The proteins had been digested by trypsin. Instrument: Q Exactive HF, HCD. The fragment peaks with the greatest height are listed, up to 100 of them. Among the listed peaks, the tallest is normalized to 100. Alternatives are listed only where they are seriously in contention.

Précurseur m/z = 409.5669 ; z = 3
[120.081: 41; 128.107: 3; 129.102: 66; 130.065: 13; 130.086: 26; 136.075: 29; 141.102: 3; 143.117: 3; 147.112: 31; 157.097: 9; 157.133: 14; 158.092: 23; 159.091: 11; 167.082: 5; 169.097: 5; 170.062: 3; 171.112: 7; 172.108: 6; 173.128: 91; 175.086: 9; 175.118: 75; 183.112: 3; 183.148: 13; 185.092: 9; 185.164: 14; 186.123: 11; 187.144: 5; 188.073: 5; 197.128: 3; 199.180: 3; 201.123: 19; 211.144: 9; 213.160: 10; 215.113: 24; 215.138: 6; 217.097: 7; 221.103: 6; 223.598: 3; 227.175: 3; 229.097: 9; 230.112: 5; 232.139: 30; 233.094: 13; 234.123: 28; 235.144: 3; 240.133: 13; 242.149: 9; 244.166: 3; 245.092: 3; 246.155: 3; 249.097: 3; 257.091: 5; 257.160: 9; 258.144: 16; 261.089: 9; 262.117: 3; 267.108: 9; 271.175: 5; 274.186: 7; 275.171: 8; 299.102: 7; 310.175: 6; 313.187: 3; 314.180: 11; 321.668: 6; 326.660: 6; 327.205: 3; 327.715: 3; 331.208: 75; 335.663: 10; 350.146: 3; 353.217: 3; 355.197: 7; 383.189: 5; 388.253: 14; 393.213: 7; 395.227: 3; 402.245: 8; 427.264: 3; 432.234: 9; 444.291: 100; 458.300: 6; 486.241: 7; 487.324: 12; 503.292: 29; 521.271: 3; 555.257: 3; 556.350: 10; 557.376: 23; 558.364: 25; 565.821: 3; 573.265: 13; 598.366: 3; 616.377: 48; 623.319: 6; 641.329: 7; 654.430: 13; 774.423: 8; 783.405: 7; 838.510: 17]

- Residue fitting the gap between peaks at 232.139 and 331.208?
  With a residue mass of 99.068, valine (V) matches the gap of 99.069.

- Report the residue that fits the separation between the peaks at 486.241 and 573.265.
  Difference 87.024, in line with serine (S) (residue mass 87.032).

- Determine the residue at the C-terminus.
  R = arginine.

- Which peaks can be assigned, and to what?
  - y1, 175.118
- y2, 232.139
- y3, 331.208
- y4, 444.291
- y5, 557.376
- y6, 654.430
- y6++, 327.715
- y8, 838.510
- b2, 261.089
- b4, 486.241
- b5, 573.265
- b6++, 335.663
- b7, 783.405
- y1-NH3, 158.092
- y2-NH3, 215.113
- y3-NH3, 314.180
- y4-NH3, 427.264
- b5-H2O, 555.257
- b6-H2O++, 326.660
- a2, 233.094
- internal-KPS, 313.187
- internal-EKP, 355.197
- internal-PSPL, 395.227

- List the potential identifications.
  MEKPSPLLVGR
Estimated confidence: 99%

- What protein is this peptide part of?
  Ras GTPase-activating protein-binding protein 1 (G3bp1, P97855), residues 3 to 13 (other genes whose proteins hold it: 1).

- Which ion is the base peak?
  m/z 444.291 is y4: the last 4 residues (LVGR), charge 1+.

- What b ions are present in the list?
  b2, b4, b5, b6 and b7.